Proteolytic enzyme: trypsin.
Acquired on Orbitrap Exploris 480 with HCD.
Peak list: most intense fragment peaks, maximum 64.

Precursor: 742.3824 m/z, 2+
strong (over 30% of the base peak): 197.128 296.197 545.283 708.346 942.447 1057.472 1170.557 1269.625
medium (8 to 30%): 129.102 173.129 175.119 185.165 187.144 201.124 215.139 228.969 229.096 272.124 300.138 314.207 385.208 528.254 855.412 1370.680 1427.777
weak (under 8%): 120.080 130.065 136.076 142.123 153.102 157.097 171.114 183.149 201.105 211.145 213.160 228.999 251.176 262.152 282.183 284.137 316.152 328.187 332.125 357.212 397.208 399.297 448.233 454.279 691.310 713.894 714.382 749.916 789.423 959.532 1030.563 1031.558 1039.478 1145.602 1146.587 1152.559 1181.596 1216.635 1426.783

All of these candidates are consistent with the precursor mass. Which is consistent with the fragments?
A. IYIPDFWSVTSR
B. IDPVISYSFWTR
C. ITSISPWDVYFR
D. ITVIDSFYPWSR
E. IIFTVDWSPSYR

D
b and y ions matched in the spectrum: 3 for A, 2 for B, 4 for C, 13 for D and 3 for E.

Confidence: confident, 99%
What each peak is:
120.080 imm. F
136.076 imm. Y
173.129 int TV-CO
175.119 y1+
185.165 int VI-CO
187.144 a2+
197.128 b2-H2O+
201.124 int TV
213.160 int VI
215.139 b2+
262.152 y2+
284.137 int PW
296.197 b3-H2O+
314.207 b3+
316.152 int IDS
328.187 int VID
448.233 y3+
528.254 y4-NH3+
545.283 y4+
708.346 y5+
855.412 y6+
942.447 y7+
1057.472 y8+
1170.557 y9+
1269.625 y10+
1370.680 y11+